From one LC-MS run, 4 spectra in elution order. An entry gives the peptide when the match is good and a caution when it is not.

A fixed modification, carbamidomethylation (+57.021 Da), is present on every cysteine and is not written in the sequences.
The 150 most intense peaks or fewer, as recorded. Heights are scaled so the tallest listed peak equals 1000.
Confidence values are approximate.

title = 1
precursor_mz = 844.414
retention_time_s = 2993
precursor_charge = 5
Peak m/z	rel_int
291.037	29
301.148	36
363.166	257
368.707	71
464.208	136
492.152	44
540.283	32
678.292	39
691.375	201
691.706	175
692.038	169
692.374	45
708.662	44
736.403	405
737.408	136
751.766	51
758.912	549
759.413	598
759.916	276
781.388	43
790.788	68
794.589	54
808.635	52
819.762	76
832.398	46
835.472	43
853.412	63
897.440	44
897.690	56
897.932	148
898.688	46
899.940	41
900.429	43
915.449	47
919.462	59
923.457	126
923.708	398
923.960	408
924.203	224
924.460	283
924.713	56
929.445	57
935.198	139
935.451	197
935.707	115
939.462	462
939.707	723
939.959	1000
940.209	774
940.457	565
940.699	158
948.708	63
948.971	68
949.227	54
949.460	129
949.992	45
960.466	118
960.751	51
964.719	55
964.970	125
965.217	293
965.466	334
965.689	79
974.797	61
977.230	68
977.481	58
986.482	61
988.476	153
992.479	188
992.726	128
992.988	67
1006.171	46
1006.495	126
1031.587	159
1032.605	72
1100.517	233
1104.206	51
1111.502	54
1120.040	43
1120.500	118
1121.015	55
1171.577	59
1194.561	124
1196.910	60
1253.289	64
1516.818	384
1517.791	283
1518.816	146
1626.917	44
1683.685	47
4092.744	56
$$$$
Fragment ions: 540.283 [y4], 736.403 [y6], 368.707 [y6^2], 835.472 [y7], 1031.587 [y9], 1516.818 [y13], 758.912 [y13^2], 691.375 [y17^3], 819.762 [y20^3], 363.166 [b3], 464.208 [b4], 301.148 [int(AQT)], 691.706 [y17^3 13C], 692.038 [y17^3 13C2], 692.374 [y17^3 13C3], 737.408 [y6 13C], 759.413 [y13^2 13C], 759.916 [y13^2 13C2]
Possible sequences:
- YAQTPANM[Oxidation]FYIVACDNRDQRRDPPQYPVVPVHLDR, very likely, 90%

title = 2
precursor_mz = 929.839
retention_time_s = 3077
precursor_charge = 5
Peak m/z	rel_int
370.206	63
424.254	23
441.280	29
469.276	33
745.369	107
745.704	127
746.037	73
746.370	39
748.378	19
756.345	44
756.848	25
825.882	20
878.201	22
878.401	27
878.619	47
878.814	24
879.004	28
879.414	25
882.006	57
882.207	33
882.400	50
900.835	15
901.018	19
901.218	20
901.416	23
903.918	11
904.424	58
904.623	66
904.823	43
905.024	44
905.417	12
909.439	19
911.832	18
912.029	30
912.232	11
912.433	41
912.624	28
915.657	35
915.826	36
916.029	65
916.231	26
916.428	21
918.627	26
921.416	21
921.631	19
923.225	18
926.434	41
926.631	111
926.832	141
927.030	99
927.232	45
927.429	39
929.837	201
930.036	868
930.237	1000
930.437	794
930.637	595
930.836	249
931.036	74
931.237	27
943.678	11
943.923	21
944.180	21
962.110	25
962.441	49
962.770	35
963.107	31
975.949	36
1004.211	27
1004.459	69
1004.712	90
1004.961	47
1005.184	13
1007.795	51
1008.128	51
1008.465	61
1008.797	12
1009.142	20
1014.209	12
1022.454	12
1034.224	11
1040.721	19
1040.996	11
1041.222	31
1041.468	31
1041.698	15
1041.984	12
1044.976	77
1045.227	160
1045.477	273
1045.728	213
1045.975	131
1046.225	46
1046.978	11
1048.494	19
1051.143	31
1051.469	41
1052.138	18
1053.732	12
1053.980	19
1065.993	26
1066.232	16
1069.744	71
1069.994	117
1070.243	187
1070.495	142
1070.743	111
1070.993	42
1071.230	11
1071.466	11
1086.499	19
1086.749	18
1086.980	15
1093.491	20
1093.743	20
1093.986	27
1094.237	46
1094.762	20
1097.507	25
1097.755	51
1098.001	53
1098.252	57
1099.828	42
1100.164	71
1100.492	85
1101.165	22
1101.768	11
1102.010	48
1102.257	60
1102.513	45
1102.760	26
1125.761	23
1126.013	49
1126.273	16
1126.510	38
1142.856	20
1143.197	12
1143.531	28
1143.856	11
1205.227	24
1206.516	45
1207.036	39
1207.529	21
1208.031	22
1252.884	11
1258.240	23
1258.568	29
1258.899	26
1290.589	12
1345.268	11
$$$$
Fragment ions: 1022.454 [y7], 745.369 [y17^3], 962.110 [y22^3], 1007.795 [y23^3], 1099.828 [y25^3], 370.206 [b4], 469.276 [b5], 748.378 [b12^2], 1206.516 [b19^2], 441.280 [a5], 926.434 [prec-NH3^5], 929.837 [prec^5], 745.704 [y17^3 13C], 746.037 [y17^3 13C2], 746.370 [y17^3 13C3], 926.631 [prec-NH3^5 13C], 926.832 [prec-NH3^5 13C2], 927.030 [prec-NH3^5 13C3], 930.036 [prec^5 13C], 930.237 [prec^5 13C2], 930.437 [prec^5 13C3], 962.441 [y22^3 13C], 962.770 [y22^3 13C2], 963.107 [y22^3 13C3], 1008.128 [y23^3 13C], 1008.465 [y23^3 13C2], 1008.797 [y23^3 13C3], 1100.164 [y25^3 13C], 1100.492 [y25^3 13C2]
Possible sequences:
- AGLQVYNKCWKFEHCNFNDVTTRLRENELTYYCCKK, toss-up, 60%

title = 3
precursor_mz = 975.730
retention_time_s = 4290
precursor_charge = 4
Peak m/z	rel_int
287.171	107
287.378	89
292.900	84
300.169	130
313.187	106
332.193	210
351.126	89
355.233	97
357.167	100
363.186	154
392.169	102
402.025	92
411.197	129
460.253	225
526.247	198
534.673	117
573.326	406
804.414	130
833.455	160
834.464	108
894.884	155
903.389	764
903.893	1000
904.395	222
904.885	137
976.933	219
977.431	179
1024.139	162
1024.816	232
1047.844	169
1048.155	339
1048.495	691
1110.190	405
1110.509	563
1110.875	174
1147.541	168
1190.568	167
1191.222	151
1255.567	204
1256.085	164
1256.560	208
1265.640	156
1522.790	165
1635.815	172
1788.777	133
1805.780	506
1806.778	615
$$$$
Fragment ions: 363.186 [y3], 526.247 [y4], 1805.780 [y16], 903.389 [y16^2], 1255.567 [y22^2], 1024.139 [y27^3], 1047.844 [y28^3], 1147.541 [y30^3], 332.193 [b3], 460.253 [b4], 573.326 [b5], 1788.777 [y16-NH3], 894.884 [y16-NH3^2], 355.233 [int(IQL)], 903.893 [y16^2 13C], 904.395 [y16^2 13C2], 1806.778 [y16 13C]
Possible sequences:
- AFIQLWAFDAVKGKCVLFPYGGCQGNGNKFYSEK, toss-up, 60%

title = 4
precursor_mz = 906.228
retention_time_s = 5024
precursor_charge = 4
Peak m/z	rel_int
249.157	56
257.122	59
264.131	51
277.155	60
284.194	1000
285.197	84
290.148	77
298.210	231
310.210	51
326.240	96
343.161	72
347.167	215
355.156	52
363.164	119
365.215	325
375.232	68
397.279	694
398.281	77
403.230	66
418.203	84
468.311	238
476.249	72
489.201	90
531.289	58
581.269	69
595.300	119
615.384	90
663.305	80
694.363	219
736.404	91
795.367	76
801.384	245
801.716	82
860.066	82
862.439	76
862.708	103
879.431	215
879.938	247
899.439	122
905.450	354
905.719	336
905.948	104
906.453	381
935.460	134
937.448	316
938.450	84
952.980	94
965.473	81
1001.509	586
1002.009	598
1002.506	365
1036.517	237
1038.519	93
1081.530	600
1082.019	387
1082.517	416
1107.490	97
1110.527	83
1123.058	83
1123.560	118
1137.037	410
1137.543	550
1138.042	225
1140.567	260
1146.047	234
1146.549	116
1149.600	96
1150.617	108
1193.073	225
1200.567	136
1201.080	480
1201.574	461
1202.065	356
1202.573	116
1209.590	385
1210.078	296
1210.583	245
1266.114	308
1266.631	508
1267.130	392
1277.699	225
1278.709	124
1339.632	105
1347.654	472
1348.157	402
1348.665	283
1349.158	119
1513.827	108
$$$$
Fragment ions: 365.215 [y3], 595.300 [y5], 694.363 [y6], 937.448 [y8], 1036.517 [y9], 1149.600 [y10], 1277.699 [y11], 1513.827 [y13], 952.980 [y16^2], 1001.509 [y17^2], 1081.530 [y18^2], 1209.590 [y20^2], 1266.114 [y21^2], 1347.654 [y22^2], 284.194 [b3], 397.279 [b4], 1123.058 [b19^2], 862.439 [b22^3], 476.249 [y4-H2O], 1137.037 [y19-NH3^2], 1200.567 [y20-H2O^2], 1201.080 [y20-NH3^2], 257.122 [int(QQ)], 290.148 [int(AFA)], 298.210 [int(LIA)], 326.240 [int(LVL)], 347.167 [int(FAQ)], 363.164 [int(AQY)], 403.230 [int(IAFA)], 418.203 [int(AFAQ)], 285.197 [b3 13C], 398.281 [b4 13C], 938.450 [y8 13C], 1002.009 [y17^2 13C], 1002.506 [y17^2 13C2], 1123.560 [b19^2 13C], 1137.543 [y19-NH3^2 13C], 1138.042 [y19-NH3^2 13C2], 1201.574 [y20-NH3^2 13C], 1278.709 [y11 13C], 1348.157 [y22^2 13C], 1348.665 [y22^2 13C2], 1349.158 [y22^2 13C3]
Possible sequences:
- ALVLIAFAQYLQQCPFEDHVKLVNEVTEFAK with an M+1 precursor, very likely, 90%

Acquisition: Source species: Homo sapiens. The sample: material: urine; method: MStern blot, Q Exactive, 75 min gradient, DDA. Cleaved with trypsin. Precursors were fragmented using HCD.